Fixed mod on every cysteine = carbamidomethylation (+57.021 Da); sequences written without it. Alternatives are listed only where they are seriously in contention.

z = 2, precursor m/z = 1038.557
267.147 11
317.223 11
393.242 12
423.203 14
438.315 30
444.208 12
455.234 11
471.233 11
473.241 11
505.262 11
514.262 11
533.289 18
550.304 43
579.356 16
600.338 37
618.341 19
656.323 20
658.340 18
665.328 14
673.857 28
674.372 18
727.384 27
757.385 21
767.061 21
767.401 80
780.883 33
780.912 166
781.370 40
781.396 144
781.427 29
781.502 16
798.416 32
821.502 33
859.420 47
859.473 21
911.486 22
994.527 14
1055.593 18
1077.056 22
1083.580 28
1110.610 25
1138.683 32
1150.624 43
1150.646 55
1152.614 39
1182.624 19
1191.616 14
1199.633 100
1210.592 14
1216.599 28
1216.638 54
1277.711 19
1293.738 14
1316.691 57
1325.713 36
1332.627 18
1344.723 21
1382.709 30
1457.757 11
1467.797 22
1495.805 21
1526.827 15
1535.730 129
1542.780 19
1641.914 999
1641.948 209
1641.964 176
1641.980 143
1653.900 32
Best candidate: FFQPVLKPM(+15.99)LPPDAFQGK
Conf.: good, 90%
Alternative assignments: nothing close
Mods: oxidation on M9
Molecular formula: C100H150N22O24S
Monoisotopic mass: 2075.0914 Da
Intensity explained: 9%
Backbone bonds with an ion: 7 of 17
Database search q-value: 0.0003
Species: Mus musculus
Order not shown by the fragments: F1-Q3, P4-V5, P8-L10, A14-K18
Ions assigned: a2 267.147, b3 423.203, y5 550.304, b10-H2O(2+) 600.338, y6 665.328, y8 859.420, y11-CH4SO 1152.614, y11 1216.599, y12 1344.723, y13 1457.757, b13 1526.827, y15 1653.900

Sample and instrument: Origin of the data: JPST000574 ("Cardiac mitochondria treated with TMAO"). Species of origin: Mus musculus. The study asks whether trimethylamine N-oxide (TMAO), elevated when brown adipose tissue fails in heart failure, impairs cardiac mitochondria. Cardiac mitochondrial fractions from wild-type mice infused with TMAO or PBS were separated by SDS-PAGE; each lane was cut into 7 gel sections and each section digested and injected in duplicate. Sample details: run type: fraction series; material: cardiac mitochondria; extract: SDS-PAGE in-gel tryptic digest. The enzyme used for digestion was trypsin. Spectra were acquired on TripleTOF 5600.